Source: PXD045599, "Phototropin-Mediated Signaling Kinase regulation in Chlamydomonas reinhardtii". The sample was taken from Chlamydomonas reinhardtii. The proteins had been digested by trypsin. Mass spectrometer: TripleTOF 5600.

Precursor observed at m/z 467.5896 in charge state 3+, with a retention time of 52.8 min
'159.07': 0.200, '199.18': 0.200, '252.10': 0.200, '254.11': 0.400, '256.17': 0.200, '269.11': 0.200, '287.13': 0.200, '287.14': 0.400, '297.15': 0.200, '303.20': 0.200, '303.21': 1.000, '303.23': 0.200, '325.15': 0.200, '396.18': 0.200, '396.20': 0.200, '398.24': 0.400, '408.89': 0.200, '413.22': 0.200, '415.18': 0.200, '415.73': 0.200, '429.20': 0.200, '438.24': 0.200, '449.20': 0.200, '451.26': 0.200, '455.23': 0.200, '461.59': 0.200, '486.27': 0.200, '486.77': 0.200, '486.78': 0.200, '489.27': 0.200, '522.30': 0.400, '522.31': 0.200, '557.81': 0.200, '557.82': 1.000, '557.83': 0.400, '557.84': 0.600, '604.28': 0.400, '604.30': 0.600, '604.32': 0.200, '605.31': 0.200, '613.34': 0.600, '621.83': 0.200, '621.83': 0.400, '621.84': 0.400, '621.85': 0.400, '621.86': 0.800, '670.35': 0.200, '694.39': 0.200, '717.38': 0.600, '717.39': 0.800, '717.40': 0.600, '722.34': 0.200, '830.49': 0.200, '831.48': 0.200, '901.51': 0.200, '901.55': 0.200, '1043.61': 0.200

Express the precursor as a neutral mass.
From (m/z − 1.00728) × 3 we get 1399.747 Da.

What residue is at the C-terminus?
The residue is arginine (R).

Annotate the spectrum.
b2: 159.07
AAL internal: 256.17
b3: 287.14
y2: 303.21
LDAD internal: 415.18
y7^2: 415.73
b5: 429.20
y8^2: 451.26
parent-H2O^3: 461.59
y9^2: 486.77
y4: 489.27
y10^2: 522.30
y11^2: 557.82
y5: 604.30
b13-NH3^2: 605.31
y12^2: 621.84
y6: 717.39
y7: 830.49
y8: 901.51

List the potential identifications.
ASQAAAALLDADKR
Match confidence: secure

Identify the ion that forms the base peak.
The m/z 303.21 peak is y2, meaning the last 2 residues (KR), charge 1+.

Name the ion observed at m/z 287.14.
The ion b3 gives the peak at m/z 287.14; it corresponds to the first 3 residues (ASQ), charge 1+.

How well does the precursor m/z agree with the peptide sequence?
With a calculated m/z of 467.5879, the error comes to +3.6 ppm.

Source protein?
NAD(P)-binding domain-containing protein (CHLRE_06g269050v5, A0A2K3DN68), residues 365 to 378.